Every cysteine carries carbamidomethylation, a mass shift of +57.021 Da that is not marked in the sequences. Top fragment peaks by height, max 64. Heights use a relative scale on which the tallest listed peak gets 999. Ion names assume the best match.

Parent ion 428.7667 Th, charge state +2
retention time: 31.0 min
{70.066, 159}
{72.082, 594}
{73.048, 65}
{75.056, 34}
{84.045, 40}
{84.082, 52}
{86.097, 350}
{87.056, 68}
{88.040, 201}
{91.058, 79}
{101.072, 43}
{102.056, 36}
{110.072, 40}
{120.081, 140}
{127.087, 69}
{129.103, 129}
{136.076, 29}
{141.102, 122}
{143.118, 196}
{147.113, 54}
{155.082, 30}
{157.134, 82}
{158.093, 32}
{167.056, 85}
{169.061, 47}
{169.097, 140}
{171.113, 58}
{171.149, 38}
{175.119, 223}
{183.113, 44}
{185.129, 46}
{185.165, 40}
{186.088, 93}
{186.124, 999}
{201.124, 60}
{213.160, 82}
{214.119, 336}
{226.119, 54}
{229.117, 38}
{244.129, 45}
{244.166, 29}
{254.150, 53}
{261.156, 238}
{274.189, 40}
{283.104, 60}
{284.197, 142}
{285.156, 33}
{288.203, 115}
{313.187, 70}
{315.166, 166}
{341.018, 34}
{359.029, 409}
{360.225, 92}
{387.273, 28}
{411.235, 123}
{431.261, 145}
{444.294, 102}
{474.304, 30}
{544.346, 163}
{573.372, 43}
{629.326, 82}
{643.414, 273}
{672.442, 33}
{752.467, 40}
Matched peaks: y1 +K 147.11, y2 +N 261.16, y3 +V 360.23, y4 +A 431.26, y5 +L 544.35, y6 +V 643.41, b2 +NV 214.12, b3 +V 313.19, y1-H2O 129.10, y2-NH3 244.13, a1 87.06, a2 186.12, AV-CO internal 143.12, LA-CO internal 157.13, AV internal 171.11, LA internal 185.13, VL-CO internal 185.17, VL internal 213.16, VLA internal 284.20, Imm-V 72.08, Imm-K-NH3 84.08, Imm-L/I 86.10
Leading candidate: NVVLAVNK
How sure: secure
PTMs: none
Precursor mass error: +1.2 ppm
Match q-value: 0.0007
Measured neutral mass: 855.519 Da
Stretches of unproven order: N1-V2
Looks chimeric with: GQVVVLSR (2+), giving y1 175.12, b2 186.09, b3 285.16, y4 474.30, y5 573.37, y6 672.44

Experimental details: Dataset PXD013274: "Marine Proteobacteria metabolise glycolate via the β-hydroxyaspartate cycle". The sample was prepared from Paracoccus denitrificans PD1222. Conditions of this sample: strain: PD1222; material: cells; time: mid-exponential phase; extract: SDS lysate, tryptic peptides (SP3). The protease here was trypsin. The spectra were recorded on Q Exactive.